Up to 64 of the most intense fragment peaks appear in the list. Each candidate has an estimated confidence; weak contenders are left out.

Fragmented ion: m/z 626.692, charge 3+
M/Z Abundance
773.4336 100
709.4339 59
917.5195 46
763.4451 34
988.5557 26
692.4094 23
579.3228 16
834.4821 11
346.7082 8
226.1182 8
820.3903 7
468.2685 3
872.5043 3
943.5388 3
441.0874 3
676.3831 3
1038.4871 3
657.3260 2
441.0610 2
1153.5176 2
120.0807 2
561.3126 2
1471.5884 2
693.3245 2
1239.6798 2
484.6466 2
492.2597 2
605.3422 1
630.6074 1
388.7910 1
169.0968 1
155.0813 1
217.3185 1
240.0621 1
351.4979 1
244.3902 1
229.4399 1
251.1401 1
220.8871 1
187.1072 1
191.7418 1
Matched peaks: int PA 169.10 | int VS 187.11 | b7++ 346.71 | b10++ 468.27 | y4 492.26 | b6-H2O 561.31 | b6 579.32 | y5 605.34 | y6 676.38 | b7 692.41 | y7-CH4SO 709.43 | b8 763.45 | y7 773.43 | b9 834.48 | y8 872.50 | b10-H2O 917.52 | y9 943.54 | b11-H2O 988.56
Possible sequences: {"HAIVSAIAATAVPALVM[Oxidation]AR": "very high"}
Modifications: oxidation on M17; Chemical formula: C83H144N24O23S; Monoisotopic mass: 1877.0557 Da; Matched intensity: 87%; Backbone bonds with an ion: 10 of 18; Precursor neutral mass: 1877.054 Da

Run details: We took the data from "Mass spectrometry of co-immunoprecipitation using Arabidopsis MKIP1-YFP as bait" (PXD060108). Species sampled: Arabidopsis thaliana. The sample: strain: Col-0; extract: anti-YFP co-immunoprecipitate. The protein sample was treated with trypsin for digestion. Mass spectrometer used: Q Exactive. Where isotope peaks gave a fragment's charge, it was converted to its singly charged m/z.